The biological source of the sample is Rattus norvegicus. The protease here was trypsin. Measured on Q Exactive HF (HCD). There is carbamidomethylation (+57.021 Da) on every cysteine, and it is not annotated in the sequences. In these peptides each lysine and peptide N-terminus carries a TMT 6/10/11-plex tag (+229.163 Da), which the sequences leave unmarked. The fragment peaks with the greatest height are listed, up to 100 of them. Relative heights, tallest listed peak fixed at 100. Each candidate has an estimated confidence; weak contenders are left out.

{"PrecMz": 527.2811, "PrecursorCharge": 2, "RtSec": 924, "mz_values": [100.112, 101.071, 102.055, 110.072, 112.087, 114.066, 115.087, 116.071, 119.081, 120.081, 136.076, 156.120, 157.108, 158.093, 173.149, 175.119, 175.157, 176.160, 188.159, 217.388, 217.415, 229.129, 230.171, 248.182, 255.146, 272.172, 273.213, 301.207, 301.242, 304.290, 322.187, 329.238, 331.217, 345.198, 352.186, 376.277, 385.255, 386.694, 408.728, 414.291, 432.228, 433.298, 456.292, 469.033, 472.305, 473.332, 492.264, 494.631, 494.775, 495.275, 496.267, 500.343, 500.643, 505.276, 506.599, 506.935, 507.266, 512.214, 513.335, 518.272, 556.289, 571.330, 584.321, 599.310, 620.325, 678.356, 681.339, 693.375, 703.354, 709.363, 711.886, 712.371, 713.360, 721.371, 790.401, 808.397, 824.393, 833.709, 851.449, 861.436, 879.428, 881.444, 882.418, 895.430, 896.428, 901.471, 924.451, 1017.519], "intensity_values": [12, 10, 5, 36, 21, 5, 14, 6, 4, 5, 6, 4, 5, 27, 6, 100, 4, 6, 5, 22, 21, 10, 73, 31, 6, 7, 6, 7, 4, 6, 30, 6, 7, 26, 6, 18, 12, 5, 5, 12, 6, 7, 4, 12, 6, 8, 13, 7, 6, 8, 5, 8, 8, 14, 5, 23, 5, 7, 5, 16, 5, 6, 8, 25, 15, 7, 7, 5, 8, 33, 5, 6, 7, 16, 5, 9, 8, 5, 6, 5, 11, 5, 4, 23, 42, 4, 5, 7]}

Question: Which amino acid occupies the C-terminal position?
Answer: The residue is arginine (R).

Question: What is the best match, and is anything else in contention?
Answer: DFQTSAR - 95%

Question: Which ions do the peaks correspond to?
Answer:
ion	m/z
imm(Q)	101.071
imm(R-NH3)	112.087
imm(F)	120.081
y1-H2O+	157.108
y1-NH3+	158.093
y1+	175.119
y2-NH3+	229.129
cleaved tag	230.171
b1+	345.198
b2+	492.264
prec-H2O++	518.272
b3+	620.325
a4+	693.375
b4-H2O+	703.354
y6+	709.363
b4+	721.371
b5-H2O+	790.401
b5+	808.397
a6+	851.449
b6-H2O+	861.436
b6+	879.428

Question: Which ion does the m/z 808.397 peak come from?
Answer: At m/z 808.397: b5+, corresponding to the first 5 residues (DFQTS), charge 1+.

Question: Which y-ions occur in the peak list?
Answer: y1 and y6.